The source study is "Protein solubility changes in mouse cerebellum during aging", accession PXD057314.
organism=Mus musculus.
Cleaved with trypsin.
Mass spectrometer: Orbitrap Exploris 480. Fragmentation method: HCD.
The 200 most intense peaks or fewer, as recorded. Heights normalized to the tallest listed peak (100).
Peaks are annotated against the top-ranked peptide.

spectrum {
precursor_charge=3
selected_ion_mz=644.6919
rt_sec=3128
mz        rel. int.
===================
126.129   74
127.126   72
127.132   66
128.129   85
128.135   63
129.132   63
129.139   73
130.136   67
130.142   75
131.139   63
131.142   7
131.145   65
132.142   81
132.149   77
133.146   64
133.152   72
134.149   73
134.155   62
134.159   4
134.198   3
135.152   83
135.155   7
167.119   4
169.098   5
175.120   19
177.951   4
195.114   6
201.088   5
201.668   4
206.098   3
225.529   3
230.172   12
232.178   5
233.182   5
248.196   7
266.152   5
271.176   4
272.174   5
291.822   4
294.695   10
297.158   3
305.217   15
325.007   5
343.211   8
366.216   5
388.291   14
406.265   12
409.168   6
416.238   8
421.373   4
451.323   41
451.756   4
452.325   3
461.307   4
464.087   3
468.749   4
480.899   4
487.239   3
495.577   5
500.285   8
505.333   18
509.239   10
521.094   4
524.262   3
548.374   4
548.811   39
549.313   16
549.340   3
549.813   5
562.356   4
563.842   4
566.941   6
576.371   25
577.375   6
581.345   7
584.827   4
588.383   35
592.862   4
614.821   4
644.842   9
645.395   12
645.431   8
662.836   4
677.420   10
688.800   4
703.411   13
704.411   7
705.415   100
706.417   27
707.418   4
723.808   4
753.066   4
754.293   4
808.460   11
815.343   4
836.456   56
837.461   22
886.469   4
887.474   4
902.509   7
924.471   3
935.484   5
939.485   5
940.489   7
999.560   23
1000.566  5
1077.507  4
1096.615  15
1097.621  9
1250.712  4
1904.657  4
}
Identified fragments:
705.42: b4
128.13: tag reporter
135.15: tag reporter
132.14: tag reporter
132.15: tag reporter
130.14: tag reporter
126.13: tag reporter
134.15: tag reporter
129.14: tag reporter
133.15: tag reporter
127.13: tag reporter
130.14: tag reporter
127.13: tag reporter
131.15: tag reporter
133.15: tag reporter
129.13: tag reporter
128.14: tag reporter
131.14: tag reporter
134.16: tag reporter
836.46: b5
451.32: y1
548.81: y7²⁺
588.38: y2
706.42: b4+i
576.37: b3
999.56: y6
837.46: b5+i
505.33: b2
549.31: y7²⁺+i
305.22: cleaved tag
1096.62: y7
703.41: y3
406.27: b1
808.46: a5
294.70: y2²⁺
509.24: int PPAQD
677.42: a4
1097.62: y7+i
500.29: y6²⁺
416.24: y4²⁺
131.14: tag reporter
135.16: tag reporter
902.51: y5
704.41: y3+i
195.11: int PP
577.38: b3+i
266.15: int PPA
201.09: int AE
549.81: y7²⁺+2i
169.10: int PA
1000.57: y6+i
707.42: b4+2i
451.76: y5²⁺
134.16: tag reporter
167.12: int PP-CO
548.37: a3
452.33: y1+i
297.16: int PAQ
Putative peptide: (+304.21)-TVAEMPPAQDHK(+304.21) - 99%
PTMs: a TMTpro tag on the N-terminus and a TMTpro tag on K12
Calculated monoisotopic mass: 1931.0432 Da
Precursor mass error: +5.5 ppm
Bonds covered: 11 of 11
Source protein: Trifunctional purine biosynthetic protein adenosine-3 (Gart, Q64737)
Neutral mass: 1931.054 Da